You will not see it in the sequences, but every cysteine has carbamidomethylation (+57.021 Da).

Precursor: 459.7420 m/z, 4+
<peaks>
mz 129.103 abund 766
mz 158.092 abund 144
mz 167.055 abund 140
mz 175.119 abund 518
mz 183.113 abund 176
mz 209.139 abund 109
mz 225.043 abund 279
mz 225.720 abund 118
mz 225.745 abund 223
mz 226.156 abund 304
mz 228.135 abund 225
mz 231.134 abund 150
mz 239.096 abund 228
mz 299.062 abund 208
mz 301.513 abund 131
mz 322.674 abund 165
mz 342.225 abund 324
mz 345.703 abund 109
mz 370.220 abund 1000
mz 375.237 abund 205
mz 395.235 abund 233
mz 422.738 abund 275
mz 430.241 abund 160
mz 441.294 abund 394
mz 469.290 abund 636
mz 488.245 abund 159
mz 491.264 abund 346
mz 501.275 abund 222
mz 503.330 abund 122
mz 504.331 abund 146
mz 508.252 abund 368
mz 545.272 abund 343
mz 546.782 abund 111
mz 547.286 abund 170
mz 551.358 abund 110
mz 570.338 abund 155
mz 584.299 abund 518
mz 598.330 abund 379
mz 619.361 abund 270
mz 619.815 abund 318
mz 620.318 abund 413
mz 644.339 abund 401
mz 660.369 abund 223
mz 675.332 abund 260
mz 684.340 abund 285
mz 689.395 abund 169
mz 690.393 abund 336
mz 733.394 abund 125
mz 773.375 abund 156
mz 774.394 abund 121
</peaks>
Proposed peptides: {"RAAAVEAGEHVTRPSER": "99%"}
Molecular formula: C75H126N28O26; Monoisotopic mass: 1834.9398 Da; Intensity explained: 51%; Bonds covered: 9 of 16; Measured neutral mass: 1834.939 Da
Matched peaks:
* 370.220 = b4
* 469.290 = b5
* 175.119 = y1
* 584.299 = y10^2+
* 620.318 = y11^2+ isotope
* 644.339 = y5
* 441.294 = a5
* 598.330 = b6
* 491.264 = y8^2+
* 342.225 = a4
* 619.815 = y11^2+
* 684.340 = y12^2+
* 422.738 = y7^2+
* 675.332 = y12-18^2+
* 322.674 = y5^2+
* 488.245 = y4
* 570.338 = a6
* 158.092 = y1-17
* 546.782 = y9-18^2+
Probable co-eluting peptide: GAVADKLSR [z=2] - b3 228.135, y3 375.237, y4 503.330, y6 689.395

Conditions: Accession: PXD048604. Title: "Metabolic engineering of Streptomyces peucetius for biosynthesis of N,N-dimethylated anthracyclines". The sample analysed here came from Streptomyces peucetius subsp. caesius. enzyme=trypsin. Setup: Q Exactive HF, HCD.